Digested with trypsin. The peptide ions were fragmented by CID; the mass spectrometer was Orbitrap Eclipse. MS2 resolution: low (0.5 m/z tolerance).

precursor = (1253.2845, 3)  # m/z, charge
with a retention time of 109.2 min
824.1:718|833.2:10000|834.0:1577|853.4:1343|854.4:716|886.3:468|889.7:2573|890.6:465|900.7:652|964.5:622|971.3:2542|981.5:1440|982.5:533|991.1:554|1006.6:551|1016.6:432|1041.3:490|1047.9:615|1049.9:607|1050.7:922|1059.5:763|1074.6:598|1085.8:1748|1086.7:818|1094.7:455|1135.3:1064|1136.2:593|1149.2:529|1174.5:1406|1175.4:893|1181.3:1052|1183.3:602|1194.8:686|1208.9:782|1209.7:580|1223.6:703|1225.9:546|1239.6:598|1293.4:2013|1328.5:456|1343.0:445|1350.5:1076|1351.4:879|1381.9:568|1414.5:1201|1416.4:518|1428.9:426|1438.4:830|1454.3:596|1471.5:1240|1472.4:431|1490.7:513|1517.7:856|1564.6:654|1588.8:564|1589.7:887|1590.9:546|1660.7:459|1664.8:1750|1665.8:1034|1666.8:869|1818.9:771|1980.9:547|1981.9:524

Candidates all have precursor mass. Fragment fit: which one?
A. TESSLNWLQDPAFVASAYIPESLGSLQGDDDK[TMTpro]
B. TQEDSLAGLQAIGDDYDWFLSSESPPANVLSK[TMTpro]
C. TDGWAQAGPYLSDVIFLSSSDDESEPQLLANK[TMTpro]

Choice A, TESSLNWLQDPAFVASAYIPESLGSLQGDDDK[TMTpro].

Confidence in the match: 0.99
Peak annotations:
833.2  y_13++
853.4  y_5
854.4  y_5 iso1
889.7  y_14++
964.5  y_6-NH3
971.3  y_15++
981.5  y_6
982.5  y_6 iso1
991.1  b_18++
1006.6  y_16++
1059.5  b_9
1085.8  y_18++
1094.7  y_7
1135.3  y_19++
1174.5  b_10
1175.4  b_10 iso1
1181.3  y_8
1208.9  y_20++
1350.5  y_23++
1414.5  y_24++
1588.8  b_14
1664.8  y_13
1665.8  y_13 iso1
1980.9  b_18
1981.9  b_18 iso1